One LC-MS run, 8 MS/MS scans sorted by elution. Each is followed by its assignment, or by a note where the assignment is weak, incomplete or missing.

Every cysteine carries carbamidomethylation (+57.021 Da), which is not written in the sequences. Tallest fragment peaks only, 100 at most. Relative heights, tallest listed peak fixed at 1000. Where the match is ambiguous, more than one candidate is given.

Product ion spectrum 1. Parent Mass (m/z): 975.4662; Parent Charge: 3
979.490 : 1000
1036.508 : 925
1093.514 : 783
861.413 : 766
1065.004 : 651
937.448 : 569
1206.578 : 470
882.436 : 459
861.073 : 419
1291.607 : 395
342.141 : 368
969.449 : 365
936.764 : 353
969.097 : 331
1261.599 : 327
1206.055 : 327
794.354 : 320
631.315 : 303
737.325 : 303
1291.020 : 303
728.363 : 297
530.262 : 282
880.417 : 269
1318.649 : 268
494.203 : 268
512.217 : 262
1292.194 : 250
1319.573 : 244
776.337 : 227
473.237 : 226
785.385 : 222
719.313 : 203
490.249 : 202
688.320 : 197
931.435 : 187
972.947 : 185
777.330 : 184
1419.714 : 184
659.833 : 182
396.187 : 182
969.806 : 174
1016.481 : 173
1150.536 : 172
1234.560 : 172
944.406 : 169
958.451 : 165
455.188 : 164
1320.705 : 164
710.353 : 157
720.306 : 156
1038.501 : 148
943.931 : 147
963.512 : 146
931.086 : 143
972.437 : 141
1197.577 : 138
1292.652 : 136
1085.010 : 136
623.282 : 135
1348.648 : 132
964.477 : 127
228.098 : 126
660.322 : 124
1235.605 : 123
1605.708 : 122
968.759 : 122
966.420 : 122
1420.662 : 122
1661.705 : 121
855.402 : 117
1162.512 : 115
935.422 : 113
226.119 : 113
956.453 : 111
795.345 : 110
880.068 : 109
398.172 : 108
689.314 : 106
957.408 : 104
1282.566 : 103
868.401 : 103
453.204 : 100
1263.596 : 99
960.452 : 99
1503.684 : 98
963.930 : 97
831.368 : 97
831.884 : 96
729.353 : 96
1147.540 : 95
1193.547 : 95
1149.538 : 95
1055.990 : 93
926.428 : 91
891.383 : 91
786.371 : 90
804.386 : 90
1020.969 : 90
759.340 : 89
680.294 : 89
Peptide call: GGP[+15.9949]GGP[+15.9949]GPQGP[+15.9949]P[+15.9949]GKNGETGPQGPPGPTGPGGDK [0.35]
Fragment annotation:
y11 979.490
y12 1036.508
y31+++ 937.448
y10 882.436
a15 1291.607
b5 342.141
parent-H2O+++ 969.449
y14 1261.599
b10 794.354
y7 631.315
b9 737.325
y8 728.363
y6 530.262
y15 1318.649
b7-H2O 494.203
b7 512.217
b15 1319.573
b10-H2O 776.337
y5 473.237
y9 785.385
b9-H2O 719.313
y11++ 490.249
b10-NH3 777.330
y16 1419.714
y15++ 659.833
b6 455.188
y16++ 710.353
b9-NH3 720.306
b3 228.098
y27++ 1235.605
internal PQ 226.119
y32+++ 956.453
b18-NH3++ 795.345
internal P[+15.9949]GGP[+15.9949]G 398.172
b26++ 1147.540
y25-H2O++ 1149.538
b16-NH3++ 680.294

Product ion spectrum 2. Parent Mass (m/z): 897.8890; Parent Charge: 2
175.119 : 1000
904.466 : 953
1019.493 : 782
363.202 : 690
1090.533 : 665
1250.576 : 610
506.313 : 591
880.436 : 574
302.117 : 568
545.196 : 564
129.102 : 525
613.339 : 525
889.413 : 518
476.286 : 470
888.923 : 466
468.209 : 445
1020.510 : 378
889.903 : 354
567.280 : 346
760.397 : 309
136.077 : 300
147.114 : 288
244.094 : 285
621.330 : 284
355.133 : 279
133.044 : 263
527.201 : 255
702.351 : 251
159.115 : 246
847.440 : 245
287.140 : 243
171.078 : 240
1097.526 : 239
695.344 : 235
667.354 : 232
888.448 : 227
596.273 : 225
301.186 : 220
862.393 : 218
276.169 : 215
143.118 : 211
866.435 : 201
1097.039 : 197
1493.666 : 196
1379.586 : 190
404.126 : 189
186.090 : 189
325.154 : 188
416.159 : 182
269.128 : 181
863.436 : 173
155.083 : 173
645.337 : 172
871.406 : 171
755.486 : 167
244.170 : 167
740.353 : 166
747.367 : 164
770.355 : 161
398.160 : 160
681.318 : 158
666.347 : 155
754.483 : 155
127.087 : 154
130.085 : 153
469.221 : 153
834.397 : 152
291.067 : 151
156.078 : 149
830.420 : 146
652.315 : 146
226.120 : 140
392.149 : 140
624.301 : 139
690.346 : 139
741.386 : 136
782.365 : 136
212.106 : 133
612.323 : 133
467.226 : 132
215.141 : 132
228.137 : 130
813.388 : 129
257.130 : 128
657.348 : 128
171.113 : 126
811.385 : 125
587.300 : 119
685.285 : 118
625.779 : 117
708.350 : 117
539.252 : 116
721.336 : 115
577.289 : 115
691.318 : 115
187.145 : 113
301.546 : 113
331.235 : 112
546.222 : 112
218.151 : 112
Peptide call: [+27.9949]-LCNECADGSFHLSTR [0.90]
Error: +9.6 ppm; Bonds covered: 13 of 14; Protein match: Basement membrane-specific heparan sulfate proteoglycan core protein (HSPG2, P98160); Organism: Homo sapiens
Fragment annotation:
y1 175.119
y8 904.466
y9 1019.493
y3 363.202
y10 1090.533
y11 1250.576
b2 302.117
b4 545.196
y5 613.339
y4 476.286
y6 760.397
internal ADG 244.094
imm C(cam) 133.044
b4-H2O 527.201
y7 847.440
y2 276.169
y13 1493.666
y12 1379.586
internal CNE 404.126
b3 416.159
y7-NH3 830.420
y11++ 625.779

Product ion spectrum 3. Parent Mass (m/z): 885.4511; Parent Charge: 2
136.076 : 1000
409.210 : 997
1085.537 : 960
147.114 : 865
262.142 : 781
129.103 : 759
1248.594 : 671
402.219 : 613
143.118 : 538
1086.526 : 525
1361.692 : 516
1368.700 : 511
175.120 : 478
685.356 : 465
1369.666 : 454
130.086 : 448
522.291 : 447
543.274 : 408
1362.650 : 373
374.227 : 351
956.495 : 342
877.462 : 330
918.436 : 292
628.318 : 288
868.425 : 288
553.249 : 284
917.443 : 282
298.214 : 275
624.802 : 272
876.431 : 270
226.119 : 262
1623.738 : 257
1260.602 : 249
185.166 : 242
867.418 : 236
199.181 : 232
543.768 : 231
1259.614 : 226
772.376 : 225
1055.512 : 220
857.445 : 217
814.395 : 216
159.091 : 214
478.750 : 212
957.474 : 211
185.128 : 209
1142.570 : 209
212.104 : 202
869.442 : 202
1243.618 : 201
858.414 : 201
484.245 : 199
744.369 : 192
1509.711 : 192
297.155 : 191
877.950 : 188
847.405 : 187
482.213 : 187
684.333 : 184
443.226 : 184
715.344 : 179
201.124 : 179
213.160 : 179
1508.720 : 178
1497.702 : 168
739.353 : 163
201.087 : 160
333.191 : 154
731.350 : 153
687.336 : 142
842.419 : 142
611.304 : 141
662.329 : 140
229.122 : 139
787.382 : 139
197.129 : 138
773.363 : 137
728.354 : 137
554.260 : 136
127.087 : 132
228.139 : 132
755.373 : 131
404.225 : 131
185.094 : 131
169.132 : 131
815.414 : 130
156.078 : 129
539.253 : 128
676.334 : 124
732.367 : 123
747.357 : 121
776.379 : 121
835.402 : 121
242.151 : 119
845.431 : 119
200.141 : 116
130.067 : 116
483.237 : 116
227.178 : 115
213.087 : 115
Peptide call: K[+14.0157]MGAPESGLAEYLFDK [0.90]
Error: +9.6 ppm; Bonds covered: 11 of 15; Protein match: Ferritin heavy chain (FTH1, P02794); Organism: Homo sapiens
Fragment annotation:
imm Y 136.076
y3 409.210
b11 1085.537
y1 147.114
y2 262.142
y1-H2O 129.103
b12 1248.594
b4 402.219
b13 1361.692
y5 685.356
y1-NH3 130.086
y4 522.291
b11++ 543.274
a4 374.227
b10 956.495
b6 628.318
b9-NH3 868.425
b12++ 624.802
parent-H2O++ 876.431
internal GAP 226.119
y7-H2O 867.418
b8 772.376
y6 814.395
b10++ 478.750
internal LA 185.128
y10 1142.570
internal PESGL 484.245
a8 744.369
b14 isotope 1509.711
b9++ 443.226
b7 715.344
b14 1508.720
internal AE 201.087
internal YLFD 539.253
y12-NH3++ 676.334
internal GLA 242.151

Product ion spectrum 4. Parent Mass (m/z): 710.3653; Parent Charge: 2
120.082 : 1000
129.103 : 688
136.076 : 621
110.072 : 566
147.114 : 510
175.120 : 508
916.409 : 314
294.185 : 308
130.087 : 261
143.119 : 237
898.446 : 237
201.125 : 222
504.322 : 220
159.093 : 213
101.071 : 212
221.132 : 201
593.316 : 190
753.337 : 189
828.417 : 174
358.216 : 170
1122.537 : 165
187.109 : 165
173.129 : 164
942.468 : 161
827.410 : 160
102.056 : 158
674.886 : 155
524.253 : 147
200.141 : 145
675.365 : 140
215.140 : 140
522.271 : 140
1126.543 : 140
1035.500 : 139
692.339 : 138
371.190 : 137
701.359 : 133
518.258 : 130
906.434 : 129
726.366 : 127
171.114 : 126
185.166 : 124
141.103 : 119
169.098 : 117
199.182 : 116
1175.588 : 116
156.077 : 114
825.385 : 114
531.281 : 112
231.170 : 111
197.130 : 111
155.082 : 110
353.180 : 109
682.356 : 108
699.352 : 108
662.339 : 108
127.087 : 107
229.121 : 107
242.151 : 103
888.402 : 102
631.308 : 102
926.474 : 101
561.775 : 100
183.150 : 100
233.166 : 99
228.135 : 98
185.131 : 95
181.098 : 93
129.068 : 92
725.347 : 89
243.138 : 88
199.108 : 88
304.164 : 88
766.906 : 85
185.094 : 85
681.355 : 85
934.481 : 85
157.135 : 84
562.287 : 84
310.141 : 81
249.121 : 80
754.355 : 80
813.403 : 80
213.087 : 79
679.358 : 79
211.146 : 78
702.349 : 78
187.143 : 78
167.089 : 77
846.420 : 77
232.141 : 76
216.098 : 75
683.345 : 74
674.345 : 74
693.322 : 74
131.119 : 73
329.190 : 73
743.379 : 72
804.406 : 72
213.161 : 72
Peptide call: [+27.9949]-GLVSHACYPLFK [0.70]
Fragment annotation:
imm F 120.082
y1-H2O 129.103
imm Y 136.076
imm H 110.072
y1 147.114
b8 916.409
y2 294.185
y1-NH3 130.087
y7 898.446
y4 504.322
b6 593.316
b7 753.337
internal PLF 358.216
y9 1122.537
y6 827.410
b5 522.271
b10 1126.543
y8 1035.500
parent-H2O++ 701.359
y8++ 518.258
a2 171.114
a8 888.402
y9++ 561.775
b2-H2O 181.098
a7 725.347
b2 199.108

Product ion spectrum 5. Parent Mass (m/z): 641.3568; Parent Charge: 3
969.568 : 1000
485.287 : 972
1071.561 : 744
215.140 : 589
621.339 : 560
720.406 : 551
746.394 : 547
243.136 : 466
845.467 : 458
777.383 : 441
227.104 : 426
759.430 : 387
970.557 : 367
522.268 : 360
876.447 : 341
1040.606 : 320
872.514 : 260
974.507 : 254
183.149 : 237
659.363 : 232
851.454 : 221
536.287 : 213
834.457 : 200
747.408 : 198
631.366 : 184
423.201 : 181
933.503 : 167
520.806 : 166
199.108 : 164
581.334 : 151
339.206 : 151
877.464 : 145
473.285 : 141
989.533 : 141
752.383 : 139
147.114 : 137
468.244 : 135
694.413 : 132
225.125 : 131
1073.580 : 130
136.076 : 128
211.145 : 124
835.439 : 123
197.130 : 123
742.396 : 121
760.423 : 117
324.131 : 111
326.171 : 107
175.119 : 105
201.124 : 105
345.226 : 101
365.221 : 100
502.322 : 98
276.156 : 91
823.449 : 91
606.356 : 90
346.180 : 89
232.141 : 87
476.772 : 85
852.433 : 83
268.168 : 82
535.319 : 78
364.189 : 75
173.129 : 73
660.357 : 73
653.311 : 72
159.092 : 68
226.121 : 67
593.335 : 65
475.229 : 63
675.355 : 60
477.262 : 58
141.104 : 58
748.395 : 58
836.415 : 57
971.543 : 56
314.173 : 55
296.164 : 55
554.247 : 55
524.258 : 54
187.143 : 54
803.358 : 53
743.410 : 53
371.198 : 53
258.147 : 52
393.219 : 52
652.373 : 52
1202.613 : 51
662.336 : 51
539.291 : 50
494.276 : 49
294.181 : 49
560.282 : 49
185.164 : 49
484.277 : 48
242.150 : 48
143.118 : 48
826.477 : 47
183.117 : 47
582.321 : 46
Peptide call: no confident match

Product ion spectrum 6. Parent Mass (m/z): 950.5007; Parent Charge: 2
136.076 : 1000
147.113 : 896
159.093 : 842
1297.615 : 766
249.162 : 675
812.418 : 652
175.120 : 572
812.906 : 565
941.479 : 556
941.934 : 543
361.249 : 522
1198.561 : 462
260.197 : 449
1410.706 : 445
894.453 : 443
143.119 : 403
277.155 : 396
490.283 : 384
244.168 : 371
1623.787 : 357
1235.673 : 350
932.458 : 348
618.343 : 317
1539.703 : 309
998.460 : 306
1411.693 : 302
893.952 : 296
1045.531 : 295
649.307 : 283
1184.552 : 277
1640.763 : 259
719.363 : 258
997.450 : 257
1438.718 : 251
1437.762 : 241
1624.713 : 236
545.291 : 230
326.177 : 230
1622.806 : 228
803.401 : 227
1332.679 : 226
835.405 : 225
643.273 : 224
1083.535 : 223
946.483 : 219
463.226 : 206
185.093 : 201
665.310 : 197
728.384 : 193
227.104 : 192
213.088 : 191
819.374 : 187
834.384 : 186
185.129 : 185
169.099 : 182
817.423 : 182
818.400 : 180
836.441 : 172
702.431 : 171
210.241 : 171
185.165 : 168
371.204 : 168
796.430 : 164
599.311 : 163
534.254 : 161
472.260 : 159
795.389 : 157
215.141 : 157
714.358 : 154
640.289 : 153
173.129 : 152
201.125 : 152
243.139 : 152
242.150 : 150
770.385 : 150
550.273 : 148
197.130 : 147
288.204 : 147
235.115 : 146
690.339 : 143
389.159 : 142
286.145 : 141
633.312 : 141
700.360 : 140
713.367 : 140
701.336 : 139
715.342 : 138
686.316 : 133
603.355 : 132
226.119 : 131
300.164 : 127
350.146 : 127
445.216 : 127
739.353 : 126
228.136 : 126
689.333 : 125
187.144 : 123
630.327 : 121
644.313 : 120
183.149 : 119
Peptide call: IYWSDFK[+14.0157]EDVIETIK [0.60] or IYWSDFKE[+14.0157]DVIETIK [0.20] or IYWSDFKED[+14.0157]VIETIK [0.05]
Protein match: Low-density lipoprotein receptor-related protein 2 (LRP2, P98164); Organism: Homo sapiens
Fragment annotation (top candidate):
imm Y 136.076
y1 147.113
imm W 159.093
b10 1297.615
a2 249.162
y13++ 812.418
parent-H2O++ 941.479
y3 361.249
b9 1198.561
y2 260.197
b11 1410.706
y14++ isotope 894.453
b2 277.155
y4 490.283
b13-NH3 1623.787
y10 1235.673
y10++ 618.343
y14++ 893.952
b10++ 649.307
b13 1640.763
y12 1437.762
b13-H2O 1622.806
y13-H2O++ 803.401
y11-H2O 1332.679
b8 1083.535
b3 463.226
y6 702.431
internal DFK[+14.0157]E 534.254
internal TI 215.141
b12++ 770.385
b4 550.273
internal TI-H2O 197.130
b3-H2O 445.216
internal TI-CO 187.144

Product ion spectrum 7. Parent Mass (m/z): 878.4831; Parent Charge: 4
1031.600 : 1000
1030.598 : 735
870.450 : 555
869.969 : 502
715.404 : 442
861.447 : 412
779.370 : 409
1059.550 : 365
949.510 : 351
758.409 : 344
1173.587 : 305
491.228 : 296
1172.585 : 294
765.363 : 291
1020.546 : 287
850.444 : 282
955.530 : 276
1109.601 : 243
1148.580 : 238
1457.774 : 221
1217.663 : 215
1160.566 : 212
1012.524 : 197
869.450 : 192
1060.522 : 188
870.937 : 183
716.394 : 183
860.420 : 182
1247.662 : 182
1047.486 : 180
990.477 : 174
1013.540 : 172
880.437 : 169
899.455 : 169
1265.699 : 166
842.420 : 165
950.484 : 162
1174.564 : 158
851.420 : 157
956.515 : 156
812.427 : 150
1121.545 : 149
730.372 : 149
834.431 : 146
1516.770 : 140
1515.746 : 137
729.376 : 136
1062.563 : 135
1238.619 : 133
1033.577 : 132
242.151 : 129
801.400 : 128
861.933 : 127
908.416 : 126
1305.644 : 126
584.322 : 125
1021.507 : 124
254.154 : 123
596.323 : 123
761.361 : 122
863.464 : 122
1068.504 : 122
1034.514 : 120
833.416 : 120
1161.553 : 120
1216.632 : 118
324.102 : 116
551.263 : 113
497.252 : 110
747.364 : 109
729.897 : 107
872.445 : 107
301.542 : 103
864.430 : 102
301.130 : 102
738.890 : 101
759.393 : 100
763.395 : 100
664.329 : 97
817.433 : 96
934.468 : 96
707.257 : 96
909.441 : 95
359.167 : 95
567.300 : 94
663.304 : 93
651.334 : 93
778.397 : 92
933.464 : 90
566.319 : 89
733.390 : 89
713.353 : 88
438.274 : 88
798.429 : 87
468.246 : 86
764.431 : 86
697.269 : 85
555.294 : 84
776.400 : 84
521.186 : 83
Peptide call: IK[+14.0157]QESNQIGPEGGILSSTTVPLVQASFPEGALTK [0.25] or IKQE[+14.0157]SNQIGPEGGILSSTTVPLVQASFPEGALTK [0.10]
Fragment annotation (top candidate):
y7 715.404
y9 949.510
y10 1020.546
b8 955.530
b10 1109.601
y11 1148.580
y14 1457.774
b9 1012.524
y12 1247.662
b7 842.420
b11 1238.619
b14++ 733.390
b10++ 555.294

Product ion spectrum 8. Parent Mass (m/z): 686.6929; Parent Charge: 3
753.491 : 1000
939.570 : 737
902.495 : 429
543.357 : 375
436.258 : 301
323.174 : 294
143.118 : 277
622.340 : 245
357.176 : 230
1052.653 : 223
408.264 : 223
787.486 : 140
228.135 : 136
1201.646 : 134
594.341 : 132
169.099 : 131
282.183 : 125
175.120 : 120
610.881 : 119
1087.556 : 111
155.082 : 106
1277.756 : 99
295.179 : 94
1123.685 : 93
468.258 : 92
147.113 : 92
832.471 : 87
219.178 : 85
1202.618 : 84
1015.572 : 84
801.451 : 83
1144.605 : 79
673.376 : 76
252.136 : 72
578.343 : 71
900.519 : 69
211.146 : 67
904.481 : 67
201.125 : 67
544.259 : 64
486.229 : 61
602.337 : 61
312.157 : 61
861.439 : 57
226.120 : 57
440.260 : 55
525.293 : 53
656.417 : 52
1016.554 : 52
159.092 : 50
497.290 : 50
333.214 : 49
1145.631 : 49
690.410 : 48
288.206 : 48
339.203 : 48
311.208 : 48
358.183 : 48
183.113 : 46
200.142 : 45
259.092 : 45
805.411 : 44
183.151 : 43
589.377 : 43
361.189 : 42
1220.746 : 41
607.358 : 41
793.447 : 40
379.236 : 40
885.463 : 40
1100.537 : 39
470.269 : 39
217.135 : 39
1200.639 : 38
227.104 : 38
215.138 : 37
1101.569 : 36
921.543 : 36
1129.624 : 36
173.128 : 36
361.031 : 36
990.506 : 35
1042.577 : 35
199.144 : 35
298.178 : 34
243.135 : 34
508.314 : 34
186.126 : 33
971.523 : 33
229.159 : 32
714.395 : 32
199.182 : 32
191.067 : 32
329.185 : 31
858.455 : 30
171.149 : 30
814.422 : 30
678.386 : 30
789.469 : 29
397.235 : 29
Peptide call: TASLPATTDLPEFFVASYK [0.40]
Fragment annotation:
y9 1087.556
b2-H2O 155.082
y4 468.258
y1 147.113
y7 861.439
y4-NH3++ 226.120
b5 470.269
y10 1200.639
y8 990.506
b10 971.523
y6 714.395

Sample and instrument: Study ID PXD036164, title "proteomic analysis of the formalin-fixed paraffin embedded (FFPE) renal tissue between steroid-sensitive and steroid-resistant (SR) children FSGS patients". Species sampled: Homo sapiens. Conditions of this sample: material: kidney biopsy, formalin-fixed paraffin-embedded; clinical group: focal segmental glomerulosclerosis (children). Digestion enzyme: trypsin. Acquisition: HCD on Q Exactive HF.